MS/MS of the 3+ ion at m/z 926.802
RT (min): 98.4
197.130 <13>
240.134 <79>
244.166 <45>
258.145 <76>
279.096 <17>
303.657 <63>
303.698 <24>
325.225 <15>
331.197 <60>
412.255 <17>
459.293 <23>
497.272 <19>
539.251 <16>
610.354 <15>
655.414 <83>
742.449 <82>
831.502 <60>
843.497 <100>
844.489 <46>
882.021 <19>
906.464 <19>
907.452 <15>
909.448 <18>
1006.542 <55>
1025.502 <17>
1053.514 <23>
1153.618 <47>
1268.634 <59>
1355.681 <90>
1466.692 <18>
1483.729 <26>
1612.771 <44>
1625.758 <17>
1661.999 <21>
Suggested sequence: EKSGLLYDFIEQSDFYTSPVKSPK
Probability correct: 0.99
Molecular formula: C128H192N28O41; Calculated monoisotopic mass: 2777.3800 Da; Share of listed intensity explained: 79%; Bond coverage: 15 of 23; From protein: Phosphoserine aminotransferase (serC, Q8DSV3); Protein's organism: Streptococcus mutans; Neutral mass: 2777.384 Da; Residues whose order the peaks leave open: E1-K2, S3-D8, P19-V20, P23-K24
Labelled peaks: 843.497 = y8; 1355.681 = y12; 655.414 = y6; 742.449 = y7; 240.134 = b2-H2O; 258.145 = b2; 331.197 = y3; 1268.634 = y11; 1006.542 = y9; 1153.618 = y10; 244.166 = y2; 1612.771 = y14; 1483.729 = y13; 459.293 = y4; 1053.514 = b9; 497.272 = b5-H2O; 906.464 = b8; 1466.692 = y13-NH3; 279.096 = int(YD); 412.255 = int(SPVK); 1625.758 = b14; 539.251 = int(LYDF); 325.225 = int(PVK); 610.354 = b6-H2O; 197.130 = int(PV)

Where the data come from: This one is from Streptococcus mutans serotype C. Recorded for this sample: material: cytoplasmic membrane; medium: Terleckyj defined medium; genotype: wild type. Peptides were produced with trypsin as the protease. Instrument used: Q Exactive HF.